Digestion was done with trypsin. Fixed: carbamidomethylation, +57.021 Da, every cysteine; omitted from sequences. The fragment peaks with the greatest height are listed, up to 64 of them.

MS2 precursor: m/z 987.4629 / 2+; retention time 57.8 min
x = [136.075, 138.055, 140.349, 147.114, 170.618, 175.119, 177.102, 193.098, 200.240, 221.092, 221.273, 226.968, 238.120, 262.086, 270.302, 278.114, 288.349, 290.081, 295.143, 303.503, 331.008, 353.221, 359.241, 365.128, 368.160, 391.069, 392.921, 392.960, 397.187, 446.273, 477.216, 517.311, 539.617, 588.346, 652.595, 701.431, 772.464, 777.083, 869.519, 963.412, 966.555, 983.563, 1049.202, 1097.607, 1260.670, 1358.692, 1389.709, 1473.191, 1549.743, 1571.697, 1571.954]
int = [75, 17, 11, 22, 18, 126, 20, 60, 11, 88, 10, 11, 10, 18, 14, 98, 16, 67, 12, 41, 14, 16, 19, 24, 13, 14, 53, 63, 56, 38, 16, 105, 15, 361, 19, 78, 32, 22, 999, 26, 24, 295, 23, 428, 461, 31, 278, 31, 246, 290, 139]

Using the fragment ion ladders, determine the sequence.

Precursor m/z = 987.4629, charge = 2+, neutral mass = 1972.911 Da.

Start at 19.018 (water plus a proton) and follow the y series from the C-terminus:
y1 175.119: +156.101 = R
y3 359.241: +184.122 = perhaps A + L/I (order unknown)
y4 446.273: +87.032 = S
y5 517.311: +71.038 = A
y6 588.346: +71.035 = A
y7 701.431: +113.085 = L/I
y8 772.464: +71.033 = A
y9 869.519: +97.055 = P
y10 983.563: +114.044 = N
y11 1097.607: +114.044 = N
y12 1260.670: +163.063 = Y
y13 1389.709: +129.039 = E
y14 1549.743: +160.034 = C(+57.02)
Step from the last y ion to MH+: 424.18 = a gap (residues unknown)

The b ions, taken from the N-terminus, build up from a proton (1.007):
b2 221.092: +220.085 = perhaps G + Y (order unknown)
b3 278.114: +57.022 = G

From b 278.114, y 1549.743 and the neutral mass: 147.07 = F

Partial sequence: [220.085]GFCEYNNPALAAS[184.122]R. Leu and Ile weigh the same, so both are written L.

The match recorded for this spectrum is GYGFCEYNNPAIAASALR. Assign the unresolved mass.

220.085: GY, 220.085 by calculation
184.122: AL, 184.121 by calculation
Total: 1972.910 Da calculated, 1972.911 Da from the precursor.

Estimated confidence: 99%
Identified fragments: immonium Y at 136.08, y1 at 175.12, a2 at 193.10, b2 at 221.09, int. CE-CO at 262.09, b3 at 278.11, int. CE at 290.08, int. PAIA at 353.22, y3 at 359.24, int. GFC at 365.13, int. YGF at 368.16, y4 at 446.27, y5 at 517.31, y6 at 588.35, y7 at 701.43, y8 at 772.46, y9 at 869.52, y10 at 983.56, y11 at 1097.61, y12 at 1260.67, y13 at 1389.71, y14 at 1549.74